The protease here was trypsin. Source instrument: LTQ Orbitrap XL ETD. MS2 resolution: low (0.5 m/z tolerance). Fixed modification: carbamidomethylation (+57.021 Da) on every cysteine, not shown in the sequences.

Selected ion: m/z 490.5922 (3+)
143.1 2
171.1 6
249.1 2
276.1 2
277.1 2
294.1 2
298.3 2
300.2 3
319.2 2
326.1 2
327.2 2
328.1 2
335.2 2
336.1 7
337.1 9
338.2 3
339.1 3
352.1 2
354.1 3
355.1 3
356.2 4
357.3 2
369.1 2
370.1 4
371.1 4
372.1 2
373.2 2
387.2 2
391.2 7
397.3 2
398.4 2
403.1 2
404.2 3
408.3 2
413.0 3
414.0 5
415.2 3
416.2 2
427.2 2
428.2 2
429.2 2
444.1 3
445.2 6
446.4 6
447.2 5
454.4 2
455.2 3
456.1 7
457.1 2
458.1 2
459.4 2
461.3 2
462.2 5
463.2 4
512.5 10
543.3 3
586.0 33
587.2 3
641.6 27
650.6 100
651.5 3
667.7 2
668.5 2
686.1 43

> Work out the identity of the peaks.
[(446.4, "y4"), (543.3, "y5"), (512.5, "y9 2+"), (586.0, "y10 2+"), (650.6, "y11 2+"), (686.1, "y12 2+"), (171.1, "b2"), (300.2, "b3"), (641.6, "y11-H2O 2+"), (143.1, "a2")]

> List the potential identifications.
  VAEFLETHPAVEK: very strong

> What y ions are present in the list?
y4, y5, y9, y10, y11 and y12.